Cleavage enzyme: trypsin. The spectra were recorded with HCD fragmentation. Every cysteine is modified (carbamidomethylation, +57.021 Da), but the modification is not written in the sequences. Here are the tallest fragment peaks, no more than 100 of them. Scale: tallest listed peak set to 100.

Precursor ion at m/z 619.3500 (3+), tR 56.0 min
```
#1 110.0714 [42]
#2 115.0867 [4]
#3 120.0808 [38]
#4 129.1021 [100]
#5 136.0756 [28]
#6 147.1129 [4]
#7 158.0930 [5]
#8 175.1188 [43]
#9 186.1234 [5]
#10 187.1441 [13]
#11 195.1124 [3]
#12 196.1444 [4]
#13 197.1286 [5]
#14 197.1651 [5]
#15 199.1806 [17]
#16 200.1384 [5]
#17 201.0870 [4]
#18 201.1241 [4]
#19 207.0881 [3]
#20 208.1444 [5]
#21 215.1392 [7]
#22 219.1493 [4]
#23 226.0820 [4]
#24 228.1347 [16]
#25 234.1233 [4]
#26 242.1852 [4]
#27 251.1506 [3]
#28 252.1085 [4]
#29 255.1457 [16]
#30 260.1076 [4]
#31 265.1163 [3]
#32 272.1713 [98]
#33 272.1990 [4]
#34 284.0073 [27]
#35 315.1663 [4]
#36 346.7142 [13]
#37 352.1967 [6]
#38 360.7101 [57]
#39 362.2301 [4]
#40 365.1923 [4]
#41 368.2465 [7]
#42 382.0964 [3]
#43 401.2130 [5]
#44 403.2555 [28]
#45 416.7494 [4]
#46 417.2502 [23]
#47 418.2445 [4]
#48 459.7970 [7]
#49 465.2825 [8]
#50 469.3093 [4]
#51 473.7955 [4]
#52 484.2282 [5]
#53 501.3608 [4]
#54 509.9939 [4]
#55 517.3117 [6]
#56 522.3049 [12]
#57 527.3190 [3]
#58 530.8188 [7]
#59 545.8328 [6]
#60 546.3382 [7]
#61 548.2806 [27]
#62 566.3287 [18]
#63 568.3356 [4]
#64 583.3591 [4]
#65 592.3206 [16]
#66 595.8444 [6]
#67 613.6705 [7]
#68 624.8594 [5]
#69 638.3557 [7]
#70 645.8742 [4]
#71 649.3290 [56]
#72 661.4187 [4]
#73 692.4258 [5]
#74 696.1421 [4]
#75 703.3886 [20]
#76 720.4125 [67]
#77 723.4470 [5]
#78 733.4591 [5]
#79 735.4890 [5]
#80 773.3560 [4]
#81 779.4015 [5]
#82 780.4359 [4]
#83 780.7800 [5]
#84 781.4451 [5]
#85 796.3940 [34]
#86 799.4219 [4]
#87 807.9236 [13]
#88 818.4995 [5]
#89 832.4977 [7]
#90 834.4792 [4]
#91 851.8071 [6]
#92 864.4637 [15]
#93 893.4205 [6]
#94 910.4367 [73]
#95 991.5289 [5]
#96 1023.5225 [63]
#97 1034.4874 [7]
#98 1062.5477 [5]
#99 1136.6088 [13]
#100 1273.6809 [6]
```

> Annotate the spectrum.
175.1188 [y1 +R] | 272.1713 [y2 +P] | 401.2130 [y3 +E] | 548.2806 [y4 +F] | 649.3290 [y5 +T] | 796.3940 [y6 +F] | 910.4367 [y7 +N] | 1023.5225 [y8 +L] | 1136.6088 [y9 +L] | 807.9236 [y13^2+] | 864.4637 [y14^2+ +I] | 242.1852 [b2 +KI] | 469.3093 [b4 +NL] | 583.3591 [b5 +N] | 720.4125 [b6 +H] | 360.7101 [b6^2+] | 417.2502 [b7^2+ +L] | 473.7955 [b8^2+ +L] | 530.8188 [b9^2+ +N] | 158.0930 [y1-NH3] | 255.1457 [y2-NH3] | 893.4205 [y7-NH3] | 566.3287 [b5-NH3] | 703.3886 [b6-NH3] | 352.1967 [b6-NH3^2+] | 465.2825 [b8-NH3^2+] | 522.3049 [b9-NH3^2+] | 645.8742 [b11-H2O^2+] | 613.6705 [parent-NH3^3+] | 200.1384 [IN-CO internal] | 228.1347 [IN internal] | 251.1506 [HL internal] | 252.1085 [NH internal] | 365.1923 [LNH internal] | 110.0714 [H immonium] | 120.0808 [F immonium]

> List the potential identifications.
KINLNHLLNFTFEPR
Conf.: 90%